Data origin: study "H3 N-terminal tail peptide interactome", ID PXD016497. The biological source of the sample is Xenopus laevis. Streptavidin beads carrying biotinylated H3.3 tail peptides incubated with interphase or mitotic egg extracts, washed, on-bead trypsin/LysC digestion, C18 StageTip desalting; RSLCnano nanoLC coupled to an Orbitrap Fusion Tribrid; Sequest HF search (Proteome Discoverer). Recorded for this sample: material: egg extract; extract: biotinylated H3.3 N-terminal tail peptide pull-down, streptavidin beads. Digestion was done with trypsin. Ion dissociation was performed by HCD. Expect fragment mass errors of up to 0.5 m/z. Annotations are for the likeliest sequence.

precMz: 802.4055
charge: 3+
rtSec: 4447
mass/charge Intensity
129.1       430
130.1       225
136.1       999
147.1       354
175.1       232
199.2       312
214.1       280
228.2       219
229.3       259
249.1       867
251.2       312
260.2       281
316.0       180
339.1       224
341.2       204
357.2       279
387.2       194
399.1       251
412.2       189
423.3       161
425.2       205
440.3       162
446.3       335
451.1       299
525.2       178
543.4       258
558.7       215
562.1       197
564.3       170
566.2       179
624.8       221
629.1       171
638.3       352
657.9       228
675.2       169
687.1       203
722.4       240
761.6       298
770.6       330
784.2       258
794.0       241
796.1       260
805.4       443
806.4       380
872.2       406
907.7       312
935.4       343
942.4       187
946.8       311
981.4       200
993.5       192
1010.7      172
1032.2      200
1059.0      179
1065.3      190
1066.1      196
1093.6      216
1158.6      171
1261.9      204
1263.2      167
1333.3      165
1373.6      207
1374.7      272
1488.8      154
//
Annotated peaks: y(1)-H2O = 129.1, imm(Y) = 136.1, y(1) = 147.1, a(2) = 249.1, y(2) = 260.2, y(3) = 423.3, a(5) = 564.3, b(12)^2 = 624.8, y(7) or b(8) = 805.4, y(16)^2 = 872.2, y(17)^2 = 907.7, y(8) = 942.4, y(20)^2 = 1065.3, y(12) = 1373.6
Interpretation: LYSDLAAALNSESQHPGIDYIK
Confidence: probable
Mods: none
Chemical formula: C107H165N27O36
Calculated monoisotopic mass: 2404.1911 Da
Mass error: +1.5 ppm
Intensity explained: 31%
Cleavages seen: 9 of 21
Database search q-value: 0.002
Precursor neutral mass: 2404.195 Da